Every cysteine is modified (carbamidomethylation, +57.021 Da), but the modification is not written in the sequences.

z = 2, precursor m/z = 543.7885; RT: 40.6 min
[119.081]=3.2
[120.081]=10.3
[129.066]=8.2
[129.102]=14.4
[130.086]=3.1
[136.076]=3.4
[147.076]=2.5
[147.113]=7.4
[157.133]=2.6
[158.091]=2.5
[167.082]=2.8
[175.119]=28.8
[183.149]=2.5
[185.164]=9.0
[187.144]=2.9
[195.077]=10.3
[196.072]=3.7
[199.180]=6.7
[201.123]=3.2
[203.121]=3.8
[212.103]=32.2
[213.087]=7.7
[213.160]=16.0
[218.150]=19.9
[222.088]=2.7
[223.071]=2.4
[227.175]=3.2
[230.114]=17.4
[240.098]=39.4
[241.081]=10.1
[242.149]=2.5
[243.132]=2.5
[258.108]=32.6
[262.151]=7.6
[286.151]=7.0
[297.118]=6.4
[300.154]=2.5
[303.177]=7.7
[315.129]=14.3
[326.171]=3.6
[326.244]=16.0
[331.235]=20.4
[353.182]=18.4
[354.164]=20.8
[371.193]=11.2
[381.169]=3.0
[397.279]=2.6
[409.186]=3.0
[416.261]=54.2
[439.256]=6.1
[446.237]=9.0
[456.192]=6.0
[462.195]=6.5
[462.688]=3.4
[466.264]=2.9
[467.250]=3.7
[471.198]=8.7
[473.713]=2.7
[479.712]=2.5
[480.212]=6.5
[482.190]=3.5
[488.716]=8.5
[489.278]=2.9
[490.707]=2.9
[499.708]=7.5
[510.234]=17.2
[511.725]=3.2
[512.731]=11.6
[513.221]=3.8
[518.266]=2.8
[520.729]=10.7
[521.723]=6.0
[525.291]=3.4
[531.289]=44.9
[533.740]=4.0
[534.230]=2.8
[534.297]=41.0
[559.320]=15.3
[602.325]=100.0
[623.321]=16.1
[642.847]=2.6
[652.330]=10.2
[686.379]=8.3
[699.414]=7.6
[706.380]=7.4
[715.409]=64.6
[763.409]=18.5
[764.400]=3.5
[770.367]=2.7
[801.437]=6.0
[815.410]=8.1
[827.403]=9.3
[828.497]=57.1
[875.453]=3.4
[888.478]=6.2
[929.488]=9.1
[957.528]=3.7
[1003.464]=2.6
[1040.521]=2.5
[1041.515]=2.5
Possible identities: {"QELLADIQR selected as M+1": "probable"}
Mods: none
Molecular formula: C46H80N14O16
Monoisotopic mass: 1084.5877 Da
Share of listed intensity explained: 53%
From protein: Cytohesin-1 (CYTH1, Q15438)
Location: 28-36
Protein's organism: Homo sapiens
Stretches of unproven order: none
Fragment matches: y1-NH3 = 158.091, y1 = 175.119, LL-CO internal = 199.180, LL internal = 227.175, a2 = 230.114, b2-H2O = 240.098, b2-NH3 = 241.081, IQ internal = 242.149, EL internal = 243.132, b2 = 258.108, y2-NH3 = 286.151, LAD internal = 300.154, y2 = 303.177, b3-H2O = 353.182, b3-NH3 = 354.164, b3 = 371.193, y3 = 416.261, b4-H2O = 466.264, b4-NH3 = 467.250, y4 = 531.289, parent-H2O++ = 534.297, y5 = 602.325, b6-H2O = 652.330, y6 = 715.409, y7 = 828.497, y8 = 957.528

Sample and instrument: organism=Homo sapiens. The protein sample was treated with trypsin for digestion. The spectra were recorded with HCD fragmentation.